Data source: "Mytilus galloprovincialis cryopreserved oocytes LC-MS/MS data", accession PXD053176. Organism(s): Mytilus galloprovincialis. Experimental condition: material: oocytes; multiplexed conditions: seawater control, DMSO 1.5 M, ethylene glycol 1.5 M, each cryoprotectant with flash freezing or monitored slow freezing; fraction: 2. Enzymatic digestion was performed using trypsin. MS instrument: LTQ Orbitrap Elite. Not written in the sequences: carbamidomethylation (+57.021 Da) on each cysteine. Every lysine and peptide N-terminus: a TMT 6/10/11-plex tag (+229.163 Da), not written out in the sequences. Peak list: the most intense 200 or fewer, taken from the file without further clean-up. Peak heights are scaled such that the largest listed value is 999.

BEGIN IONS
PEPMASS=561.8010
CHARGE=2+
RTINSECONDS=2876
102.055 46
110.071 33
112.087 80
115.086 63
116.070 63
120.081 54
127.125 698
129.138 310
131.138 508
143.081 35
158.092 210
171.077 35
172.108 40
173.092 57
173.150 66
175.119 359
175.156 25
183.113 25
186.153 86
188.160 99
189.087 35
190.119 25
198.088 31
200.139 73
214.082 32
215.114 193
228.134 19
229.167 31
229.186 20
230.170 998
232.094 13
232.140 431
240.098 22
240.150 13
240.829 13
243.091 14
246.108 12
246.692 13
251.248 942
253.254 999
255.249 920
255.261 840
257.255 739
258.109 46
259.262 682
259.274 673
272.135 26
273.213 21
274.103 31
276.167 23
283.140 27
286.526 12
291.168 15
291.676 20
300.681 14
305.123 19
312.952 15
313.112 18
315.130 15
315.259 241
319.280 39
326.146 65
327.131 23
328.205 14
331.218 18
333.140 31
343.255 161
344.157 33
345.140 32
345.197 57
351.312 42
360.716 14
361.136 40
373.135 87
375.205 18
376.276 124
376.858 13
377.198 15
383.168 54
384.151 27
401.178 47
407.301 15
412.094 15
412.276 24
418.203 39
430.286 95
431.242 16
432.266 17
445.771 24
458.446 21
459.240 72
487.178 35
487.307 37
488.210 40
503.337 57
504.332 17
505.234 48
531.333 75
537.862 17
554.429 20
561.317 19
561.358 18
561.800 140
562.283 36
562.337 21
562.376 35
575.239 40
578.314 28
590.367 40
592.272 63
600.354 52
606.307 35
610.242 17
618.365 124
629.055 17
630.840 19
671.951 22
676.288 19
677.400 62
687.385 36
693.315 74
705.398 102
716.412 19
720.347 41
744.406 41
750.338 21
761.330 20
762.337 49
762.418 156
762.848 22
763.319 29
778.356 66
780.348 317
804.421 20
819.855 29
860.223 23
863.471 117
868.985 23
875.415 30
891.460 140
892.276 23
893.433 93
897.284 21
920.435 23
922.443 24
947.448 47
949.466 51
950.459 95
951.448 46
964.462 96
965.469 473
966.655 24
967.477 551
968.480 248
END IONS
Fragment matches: y1 +R 175.119 | y2 +G 232.140 | y4 +GE 418.203 | y5 +S 505.234 | y6 +S 592.272 | y7 +T 693.315 | y8 +S 780.348 | b1 +I 343.255 | b2 +S 430.286 | b3 +T 531.333 | b4 +S 618.365 | b5 +S 705.398 | b6 +G 762.418 | b7 +E 891.460 | y1-NH3 158.092 | y2-NH3 215.114 | y3-NH3 344.157 | y4-NH3 401.178 | y5-NH3 488.210 | y6-NH3 575.239 | y7-NH3 676.288 | y8-H2O 762.337 | y8-NH3 763.319 | b2-H2O 412.276 | b4-H2O 600.354 | b5-H2O 687.385 | b6-H2O 744.406 | a1 315.259 | a3 503.337 | a4 590.367 | a5 677.400 | a7 863.471 | p^2 561.800 | internal-SSG-H2O 214.082 | internal-SSG 232.094 | internal-SGE 274.103 | internal-TSSG 333.140 | internal-SSGE 361.136 | immonium E 102.055 | immonium R-NH3 112.087 | tag ion 230.170 | reporter 127.125 | reporter 129.138 | reporter 131.138
Best hit: ISTSSGEGR
P(correct): 0.99
Precursor error: -0.5 ppm | Protein match: Guanine nucleotide-binding protein G(s) subunit alpha (MGAL_10B058888, A0A8B6HD95) | Location: 334-342 | Measured neutral mass: 1121.587 Da | Stretches of unproven order: none